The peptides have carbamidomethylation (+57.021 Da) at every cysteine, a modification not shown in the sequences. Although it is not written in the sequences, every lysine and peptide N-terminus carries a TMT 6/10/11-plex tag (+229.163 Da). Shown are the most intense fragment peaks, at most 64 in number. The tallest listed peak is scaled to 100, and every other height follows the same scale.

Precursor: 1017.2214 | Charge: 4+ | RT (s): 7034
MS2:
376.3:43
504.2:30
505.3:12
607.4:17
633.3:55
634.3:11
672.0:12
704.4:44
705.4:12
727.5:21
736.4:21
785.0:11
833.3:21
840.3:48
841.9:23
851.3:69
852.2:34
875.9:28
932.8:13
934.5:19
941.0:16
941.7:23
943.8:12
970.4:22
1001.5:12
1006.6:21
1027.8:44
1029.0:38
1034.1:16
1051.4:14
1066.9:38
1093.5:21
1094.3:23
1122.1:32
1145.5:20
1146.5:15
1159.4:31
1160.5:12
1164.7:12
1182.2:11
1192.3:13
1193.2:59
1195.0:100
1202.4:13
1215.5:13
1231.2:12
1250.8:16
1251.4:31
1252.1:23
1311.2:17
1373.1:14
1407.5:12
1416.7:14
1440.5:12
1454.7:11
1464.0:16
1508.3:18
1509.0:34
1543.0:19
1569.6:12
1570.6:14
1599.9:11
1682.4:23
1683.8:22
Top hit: ALGGEDS[Phospho]ENEEELGDEAMMALDQSLASLFAEQK 0.99
Mods: phosphorylation on S7 | Theoretical neutral mass: 4064.8525 Da | Matched intensity: 54% | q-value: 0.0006 | Protein match: Myb-binding protein 1A (MYBBP1A, Q9BQG0) | Location: 769-801 | Organism: Homo sapiens | Neutral mass: 4064.856 Da
Fragment assignments:
376.3  y1
504.2  y2
505.3  y2 isotope
633.3  y3
634.3  y3 isotope
704.4  y4
705.4  y4 isotope
833.3  y5-H2O
841.9  b13^2+
851.3  y5
852.2  y5 isotope
941.0  y15^2+
943.8  b16-H3PO4^2+
970.4  b8-H3PO4
1006.6  y16^2+
1027.8  b17^2+
1051.4  y7
1093.5  b18^2+
1145.5  b20-H3PO4^2+
1159.4  b19^2+
1182.2  b9
1192.3  y20^2+
1195.0  b20^2+
1202.4  b21-H3PO4^2+
1251.4  b21^2+
1311.2  b10
1440.5  b11
1508.3  b26^2+
1569.6  b12
1570.6  b12 isotope
1682.4  b13

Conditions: Sample organism: Homo sapiens. Sample conditions: strain: HEK293T; material: cells; extract: phosphopeptide enrichment (Fe-NTA); fraction: 6. Peptides were generated by digestion with trypsin. The mass spectrometer used was Orbitrap Fusion Lumos, with CID as the fragmentation method. Fragment tolerance: 0.5 m/z.